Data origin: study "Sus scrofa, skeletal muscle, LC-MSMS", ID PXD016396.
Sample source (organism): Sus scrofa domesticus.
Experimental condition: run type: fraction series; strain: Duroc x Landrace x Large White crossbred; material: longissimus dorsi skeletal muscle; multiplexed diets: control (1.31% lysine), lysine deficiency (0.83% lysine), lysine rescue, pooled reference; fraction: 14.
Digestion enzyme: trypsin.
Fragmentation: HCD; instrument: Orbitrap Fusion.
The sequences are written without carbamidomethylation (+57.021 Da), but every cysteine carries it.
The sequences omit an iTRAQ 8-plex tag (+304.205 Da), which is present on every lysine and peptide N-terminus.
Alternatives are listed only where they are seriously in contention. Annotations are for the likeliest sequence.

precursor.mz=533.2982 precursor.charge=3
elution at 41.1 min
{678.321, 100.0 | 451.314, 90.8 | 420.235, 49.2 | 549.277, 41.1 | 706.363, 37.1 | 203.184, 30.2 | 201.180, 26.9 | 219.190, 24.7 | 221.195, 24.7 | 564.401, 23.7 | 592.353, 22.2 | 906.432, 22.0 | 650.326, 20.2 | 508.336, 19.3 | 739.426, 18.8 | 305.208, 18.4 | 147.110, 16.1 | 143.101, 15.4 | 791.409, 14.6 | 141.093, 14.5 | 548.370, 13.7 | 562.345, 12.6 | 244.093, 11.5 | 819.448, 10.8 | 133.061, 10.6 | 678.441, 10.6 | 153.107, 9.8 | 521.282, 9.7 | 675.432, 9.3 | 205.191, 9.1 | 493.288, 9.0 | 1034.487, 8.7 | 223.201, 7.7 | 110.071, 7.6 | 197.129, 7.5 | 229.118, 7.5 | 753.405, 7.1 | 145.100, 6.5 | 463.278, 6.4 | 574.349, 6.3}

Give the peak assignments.
internal ID at 229.118; internal DQ at 244.093; b1 at 420.235; y1 at 451.314; a2 at 521.282; b2 at 549.277; y2 at 564.401; a3 at 650.326; y3-NH3 at 675.432; b3 at 678.321; b4 at 791.409; b5 at 906.432; b6 at 1034.487

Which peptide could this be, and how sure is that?
DEEIDQLK, very high, 99%